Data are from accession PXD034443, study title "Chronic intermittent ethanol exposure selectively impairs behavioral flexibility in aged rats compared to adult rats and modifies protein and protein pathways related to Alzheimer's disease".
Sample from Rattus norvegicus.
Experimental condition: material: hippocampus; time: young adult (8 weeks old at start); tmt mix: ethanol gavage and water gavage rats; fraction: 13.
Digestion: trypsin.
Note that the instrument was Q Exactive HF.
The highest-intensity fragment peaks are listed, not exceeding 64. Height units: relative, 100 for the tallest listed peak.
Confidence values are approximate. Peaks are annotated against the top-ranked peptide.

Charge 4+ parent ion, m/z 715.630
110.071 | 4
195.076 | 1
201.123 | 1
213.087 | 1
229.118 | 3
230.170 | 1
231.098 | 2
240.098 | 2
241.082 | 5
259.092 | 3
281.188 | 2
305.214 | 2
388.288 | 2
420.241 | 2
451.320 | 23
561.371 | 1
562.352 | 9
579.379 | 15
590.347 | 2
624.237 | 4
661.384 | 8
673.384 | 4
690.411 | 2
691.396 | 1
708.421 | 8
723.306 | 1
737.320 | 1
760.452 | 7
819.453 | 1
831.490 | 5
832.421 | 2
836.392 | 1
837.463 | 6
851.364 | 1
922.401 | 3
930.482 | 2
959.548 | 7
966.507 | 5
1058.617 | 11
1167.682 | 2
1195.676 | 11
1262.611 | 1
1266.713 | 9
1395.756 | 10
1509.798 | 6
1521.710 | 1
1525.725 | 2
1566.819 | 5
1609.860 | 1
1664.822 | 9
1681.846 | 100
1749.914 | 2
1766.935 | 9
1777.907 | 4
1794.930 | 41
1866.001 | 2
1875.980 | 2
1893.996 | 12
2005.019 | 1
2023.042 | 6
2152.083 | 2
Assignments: 110.071 -> imm(H) | 201.123 -> int DI-CO | 229.118 -> int DI | 231.098 -> int EE-CO | 241.082 -> int EE-H2O | 259.092 -> int EE | 305.214 -> whole tag | 420.241 -> b1 | 451.320 -> y1 | 561.371 -> y2-H2O | 562.352 -> a3 | 579.379 -> y2 | 590.347 -> b3 | 661.384 -> b4 | 690.411 -> y3-H2O | 691.396 -> y3-NH3 | 708.421 -> y3 | 760.452 -> b5 | 819.453 -> y4-H2O | 831.490 -> b6 | 832.421 -> b14-H2O++ | 837.463 -> y4 | 959.548 -> b7 | 966.507 -> y5 | 1058.617 -> b8 | 1167.682 -> a9 | 1195.676 -> b9 | 1266.713 -> b10 | 1395.756 -> b11 | 1509.798 -> b12 | 1566.819 -> b13 | 1664.822 -> y12 | 1681.846 -> b14 | 1766.935 -> a15 | 1777.907 -> b15-NH3 | 1794.930 -> b15 | 1866.001 -> a16 | 1875.980 -> b16-H2O | 1893.996 -> b16 | 2005.019 -> b17-H2O | 2023.042 -> b17 | 2152.083 -> b18
Best hit: [TMTpro]-DLGAVAQVHAENGDIVEEEQK[TMTpro], probability 0.99
Molecular formula: C110[13C]14H201N29[15N]4O43
Bonds covered: 19 of 20
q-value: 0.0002
Neutral mass: 2858.491 Da
Order taken from the database: L2-G3